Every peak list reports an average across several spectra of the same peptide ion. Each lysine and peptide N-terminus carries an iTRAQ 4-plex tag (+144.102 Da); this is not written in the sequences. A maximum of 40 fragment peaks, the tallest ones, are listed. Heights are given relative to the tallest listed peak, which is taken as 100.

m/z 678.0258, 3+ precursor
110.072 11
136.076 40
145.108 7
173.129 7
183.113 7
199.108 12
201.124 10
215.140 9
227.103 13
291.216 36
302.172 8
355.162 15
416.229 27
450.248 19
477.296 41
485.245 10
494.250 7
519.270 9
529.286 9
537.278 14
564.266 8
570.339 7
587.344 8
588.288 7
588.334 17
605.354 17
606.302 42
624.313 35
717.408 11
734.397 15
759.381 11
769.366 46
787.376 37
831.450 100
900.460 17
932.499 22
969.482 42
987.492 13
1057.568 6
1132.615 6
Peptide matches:
1) YAASSYLSLTPEQWK [high]
PTMs: only the fixed ones
Explained intensity: 88%
Cleavages seen: 12 of 14
Order taken from the database: Y1-A3
Labelled peaks: y5 at 831.450; b6-H2O at 769.366; b8-H2O at 969.482; b5-H2O at 606.302; y2 at 477.296; imm Y at 136.076; b6 at 787.376; y1 at 291.216; b5 at 624.313; y5²⁺ at 416.229; y6 at 932.499; b3 at 450.248; b7 at 900.460; y3 at 605.354; y4 at 734.397; PEQ internal at 355.162; b4 at 537.278; PE internal at 227.103; b8 at 987.492; TP internal at 199.108; a6 at 759.381; LS internal at 201.124; LT internal at 215.140; b4-H2O at 519.270; y3-H2O at 587.344; SLT internal at 302.172; whole tag at 145.108; LS-CO internal at 173.129; LS-H2O internal at 183.113; y8 at 1132.615

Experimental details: Taxon: Plasmodium falciparum. Ion dissociation was performed by HCD.